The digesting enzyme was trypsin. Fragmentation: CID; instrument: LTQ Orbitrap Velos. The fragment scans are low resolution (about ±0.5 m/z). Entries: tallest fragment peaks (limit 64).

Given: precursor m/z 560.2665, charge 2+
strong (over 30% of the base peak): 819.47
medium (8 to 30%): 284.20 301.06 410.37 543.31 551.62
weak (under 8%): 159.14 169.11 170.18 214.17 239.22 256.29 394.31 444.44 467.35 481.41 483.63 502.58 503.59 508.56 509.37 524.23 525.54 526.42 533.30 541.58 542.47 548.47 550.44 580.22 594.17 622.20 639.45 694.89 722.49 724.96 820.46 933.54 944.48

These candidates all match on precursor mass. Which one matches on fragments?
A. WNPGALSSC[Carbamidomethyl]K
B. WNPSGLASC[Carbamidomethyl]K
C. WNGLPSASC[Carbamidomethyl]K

It is A, WNPGALSSC[Carbamidomethyl]K. Matched fragment ions of the b and y series: 11 for A, 8 for B and 6 for C.

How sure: 99%
Ions assigned:
  481.41 y(4)
  722.49 y(7)
  819.47 y(8)
  410.37 y(8)^2+
  301.06 b(2)
  284.20 b(2)-NH3
  622.20 b(6)-NH3
  551.62 precursor-H2O^2+
  820.46 y(8) isotope